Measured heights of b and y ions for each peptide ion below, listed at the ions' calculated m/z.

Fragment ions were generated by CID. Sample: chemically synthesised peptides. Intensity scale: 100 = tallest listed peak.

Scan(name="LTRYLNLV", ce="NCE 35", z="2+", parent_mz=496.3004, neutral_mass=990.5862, Mz=[215.139, 231.170, 345.213, 371.240, 381.219, 437.761, 439.758, 458.297, 534.303, 621.361, 647.388, 761.430, 777.462, 874.515, 878.509], RelativeIntensity=[2, 12, 14, 10, 24, 100, 4, 2, 4, 6, 35, 61, 9, 30, 3], annotation=["b2+", "y2+", "y3+", "b3+", "b6++", "b7++", "y7++", "y4+", "b4+", "y5+", "b5+", "b6+", "y6+", "b7+", "y7+"])

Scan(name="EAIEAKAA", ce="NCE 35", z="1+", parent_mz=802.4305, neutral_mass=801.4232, Mz=[289.187, 314.171, 360.224, 443.214, 489.267, 514.251, 602.351, 642.346, 673.388, 713.383], RelativeIntensity=[4, 12, 9, 12, 7, 38, 5, 31, 5, 100], annotation=["y3+", "b3+", "y4+", "b4+", "y5+", "b5+", "y6+", "b6+", "y7+", "b7+"])

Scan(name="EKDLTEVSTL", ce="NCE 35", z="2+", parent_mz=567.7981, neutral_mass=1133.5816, Mz=[233.150, 258.145, 320.182, 373.172, 408.211, 419.250, 451.727, 486.256, 502.251, 503.277, 548.293, 587.304, 649.340, 716.346, 762.424, 815.415, 877.451, 902.447, 1003.494], RelativeIntensity=[36, 5, 70, 5, 5, 35, 3, 24, 100, 5, 49, 19, 42, 28, 2, 98, 14, 31, 18], annotation=["y2+", "b2+", "y3+", "b3+", "b7++", "y4+", "b8++", "b4+", "b9++", "y9++", "y5+", "b5+", "y6+", "b6+", "y7+", "b7+", "y8+", "b8+", "b9+"])

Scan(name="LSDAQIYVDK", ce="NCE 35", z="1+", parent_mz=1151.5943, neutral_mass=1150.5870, Mz=[361.208, 387.187, 515.246, 524.271, 628.330, 637.356, 765.414, 791.393, 836.451, 890.462, 951.478, 1005.489, 1038.510], RelativeIntensity=[5, 9, 26, 100, 32, 45, 12, 38, 100, 42, 21, 32, 6], annotation=["y3+", "b4+", "b5+", "y4+", "b6+", "y5+", "y6+", "b7+", "y7+", "b8+", "y8+", "b9+", "y9+"])

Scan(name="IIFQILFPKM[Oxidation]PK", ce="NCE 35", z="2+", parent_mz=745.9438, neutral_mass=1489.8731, Mz=[227.175, 244.166, 374.244, 391.201, 495.296, 502.302, 519.296, 550.847, 559.326, 615.386, 616.349, 624.365, 632.860, 689.402, 728.471, 763.417, 875.539, 876.501, 972.592, 989.585, 1100.687, 1117.644, 1247.722, 1264.712], RelativeIntensity=[6, 8, 9, 13, 3, 31, 5, 7, 10, 43, 100, 3, 94, 10, 29, 75, 24, 91, 1, 32, 4, 11, 19, 12], annotation=["b2+", "y2+", "b3+", "y3+", "y8++", "b4+", "y4+", "b9++", "y9++", "b5+", "y5+", "b10++", "y10++", "y11++", "b6+", "y6+", "b7+", "y7+", "b8+", "y8+", "b9+", "y9+", "b10+", "y10+"])

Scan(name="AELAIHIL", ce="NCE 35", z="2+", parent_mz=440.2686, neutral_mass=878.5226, Mz=[132.102, 201.087, 245.186, 314.171, 318.179, 340.229, 374.721, 382.245, 385.208, 404.750, 495.329, 498.292, 566.366, 635.351, 679.450, 748.435, 808.493], RelativeIntensity=[6, 55, 8, 24, 8, 13, 17, 31, 24, 6, 36, 14, 47, 9, 100, 15, 1], annotation=["y1+", "b2+", "y2+", "b3+", "b6++", "y6++", "b7++", "y3+", "b4+", "y7++", "y4+", "b5+", "y5+", "b6+", "y6+", "b7+", "y7+"])